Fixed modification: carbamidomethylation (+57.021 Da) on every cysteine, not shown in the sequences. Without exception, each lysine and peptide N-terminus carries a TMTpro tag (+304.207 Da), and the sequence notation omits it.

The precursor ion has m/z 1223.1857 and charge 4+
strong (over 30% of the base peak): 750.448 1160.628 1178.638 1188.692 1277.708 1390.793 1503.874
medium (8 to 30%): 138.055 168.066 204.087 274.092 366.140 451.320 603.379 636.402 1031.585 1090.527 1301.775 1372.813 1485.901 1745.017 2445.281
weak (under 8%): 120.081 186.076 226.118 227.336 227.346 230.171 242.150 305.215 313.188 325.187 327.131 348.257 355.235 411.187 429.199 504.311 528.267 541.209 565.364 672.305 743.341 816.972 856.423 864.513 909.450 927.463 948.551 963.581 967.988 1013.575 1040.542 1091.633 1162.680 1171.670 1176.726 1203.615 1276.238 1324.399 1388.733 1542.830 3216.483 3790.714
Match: AQVFPTTEVLLQLASDALPNDMTLALAYLLALPQVLDANK [probable]
Mods: only the fixed ones
Chemical formula: C211[13C]14H368N48[15N]4O65S
Calculated monoisotopic mass: 4888.7161 Da
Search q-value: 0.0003
Neutral mass: 4888.714 Da
Fragment assignments: 1188.692 (y8), 1277.708 (b9), 1390.793 (b10), 750.448 (b4), 1160.628 (b8-H2O), 1503.874 (b11), 1178.638 (b8), 1745.017 (b13), 636.402 (y3), 1372.813 (y10), 1031.585 (b7-H2O), 1301.775 (y9), 603.379 (b3), 451.320 (y1), 1485.901 (y11), 565.364 (y2), 864.513 (y5), 429.199 (int(PTTE)), 348.257 (a1), 242.150 (int(LQ)), 948.551 (b6), 355.235 (int(LLQ)), 528.267 (int(PTTEV)), 327.131 (int(PND)), 963.581 (y6), 504.311 (b2), 325.187 (int(LPN)), 672.305 (int(PNDMTL)), 120.081 (Imm-F), 226.118 (int(PQ)), 305.215 (whole tag), 1171.670 (y8-NH3), 313.188 (int(QLA)), 1091.633 (y7)

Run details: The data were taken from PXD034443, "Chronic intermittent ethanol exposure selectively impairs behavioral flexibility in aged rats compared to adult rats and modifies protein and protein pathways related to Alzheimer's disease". Sampled organism(s): Rattus norvegicus. Recorded for this sample: material: hippocampus; time: young adult (8 weeks old at start); tmt mix: ethanol gavage and water gavage rats; fraction: 2. Proteolysis: trypsin. Recorded on Q Exactive HF.